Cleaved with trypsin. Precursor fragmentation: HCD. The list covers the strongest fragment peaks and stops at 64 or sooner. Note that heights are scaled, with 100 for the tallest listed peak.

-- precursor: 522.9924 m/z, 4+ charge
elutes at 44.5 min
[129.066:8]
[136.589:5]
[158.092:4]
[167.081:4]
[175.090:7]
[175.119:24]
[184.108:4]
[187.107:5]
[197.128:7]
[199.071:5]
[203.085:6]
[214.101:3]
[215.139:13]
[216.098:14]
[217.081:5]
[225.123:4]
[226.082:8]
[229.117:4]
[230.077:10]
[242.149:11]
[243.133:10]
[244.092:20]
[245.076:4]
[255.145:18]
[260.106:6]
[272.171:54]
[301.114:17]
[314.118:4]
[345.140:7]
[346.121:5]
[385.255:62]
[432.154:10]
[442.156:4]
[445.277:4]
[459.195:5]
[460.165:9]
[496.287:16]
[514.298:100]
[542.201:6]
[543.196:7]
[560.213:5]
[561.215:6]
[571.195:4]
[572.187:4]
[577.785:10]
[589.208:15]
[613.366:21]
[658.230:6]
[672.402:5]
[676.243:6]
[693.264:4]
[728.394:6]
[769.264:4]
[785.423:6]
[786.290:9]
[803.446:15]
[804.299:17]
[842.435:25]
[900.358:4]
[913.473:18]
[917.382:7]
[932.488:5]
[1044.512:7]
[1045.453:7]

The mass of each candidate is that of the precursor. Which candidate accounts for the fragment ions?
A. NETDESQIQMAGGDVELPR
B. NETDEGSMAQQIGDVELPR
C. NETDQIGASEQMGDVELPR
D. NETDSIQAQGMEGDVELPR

NETDESQIQMAGGDVELPR, labeled A. The b and y ions that match come to 17 for A, 12 for B, 13 for C and 11 for D.

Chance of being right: 0.99
Annotated peaks:
| m/z | ion |
|---|---|
| 514.30 | y4 |
| 385.26 | y3 |
| 272.17 | y2 |
| 842.44 | y8 |
| 175.12 | y1 |
| 613.37 | y5 |
| 244.09 | b2 |
| 913.47 | y9 |
| 255.15 | y2-NH3 |
| 804.30 | b7 |
| 301.11 | internal-AGGD |
| 496.29 | y4-H2O |
| 589.21 | b5 |
| 216.10 | a2 |
| 215.14 | internal-EL-CO |
| 242.15 | internal-QI |
| 577.79 | y11-H2O++ |
| 230.08 | internal-GGD |
| 243.13 | internal-EL |
| 460.17 | b4 |
| 786.29 | b7-H2O |
| 129.07 | internal-AG |
| 226.08 | b2-H2O |
| 175.09 | internal-MA-CO |
| 917.38 | b8 |
| 1044.51 | y10 |
| 345.14 | b3 |
| 203.09 | internal-MA |
| 561.22 | a5 |
| 260.11 | internal-QM |
| 658.23 | b6-H2O |
| 676.24 | b6 |
| 728.39 | y6 |
| 199.07 | internal-TD-H2O |
| 346.12 | internal-ETD |
| 136.59 | y2++ |
| 217.08 | internal-TD |
| 442.16 | b4-H2O |
| 229.12 | internal-VE |
| 225.12 | internal-EL-H2O |
| 158.09 | y1-NH3 |
| 900.36 | b8-NH3 |
| 245.08 | internal-DE |
| 571.20 | b5-H2O |
| 572.19 | b5-NH3 |